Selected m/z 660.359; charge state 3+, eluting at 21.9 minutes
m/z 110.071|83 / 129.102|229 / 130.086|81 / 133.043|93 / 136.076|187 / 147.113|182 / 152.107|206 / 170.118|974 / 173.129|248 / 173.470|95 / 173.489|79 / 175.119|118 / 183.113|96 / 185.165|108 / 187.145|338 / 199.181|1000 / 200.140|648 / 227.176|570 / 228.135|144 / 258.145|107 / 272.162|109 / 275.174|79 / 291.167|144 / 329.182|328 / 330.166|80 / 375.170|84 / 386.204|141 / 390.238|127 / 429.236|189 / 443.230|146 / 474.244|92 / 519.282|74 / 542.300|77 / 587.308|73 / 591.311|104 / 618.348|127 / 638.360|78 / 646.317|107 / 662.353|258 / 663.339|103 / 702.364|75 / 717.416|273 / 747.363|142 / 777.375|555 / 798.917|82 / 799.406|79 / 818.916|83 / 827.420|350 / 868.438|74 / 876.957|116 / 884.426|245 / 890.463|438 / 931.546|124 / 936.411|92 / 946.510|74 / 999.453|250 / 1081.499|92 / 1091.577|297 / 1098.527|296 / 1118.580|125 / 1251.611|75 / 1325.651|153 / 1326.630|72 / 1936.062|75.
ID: LLVGGK(+86.04)NIVDHTNEQQK
Confidence: 0.90
Other candidates: none close
Calculated monoisotopic mass: 1978.0484 Da | Share of listed intensity explained: 41% | Bond coverage: 11 of 16 | Source protein: Kinesin-like protein KIF3B (Kif3b, Q61771) | Residues: 474-490 | Taxon: Mus musculus | Order taken from the database: G5-K6, N7-I8, N13-Q15
Peaks accounted for:
199.181  a2
227.176  b2
827.420  y14^2
329.182  int(GGK(+86.04))
1098.527  y9
999.453  y8
884.426  y7
129.102  y1-H2O
147.113  y1
1325.651  y11
443.230  int(GGK(+86.04)N)
747.363  y6
386.204  y3-NH3
876.957  y15^2
258.145  y2-NH3
646.317  y5
663.339  y11^2
1081.499  y9-NH3
818.916  y14-NH3^2
110.071  immonium H
798.917  y13^2
130.086  y1-NH3
275.174  y2
868.438  y15-NH3^2

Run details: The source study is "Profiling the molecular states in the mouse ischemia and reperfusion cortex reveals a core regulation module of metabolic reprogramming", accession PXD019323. Organism(s): Mus musculus. The digestion used trypsin. Instrument and fragmentation method: Q Exactive Plus, HCD.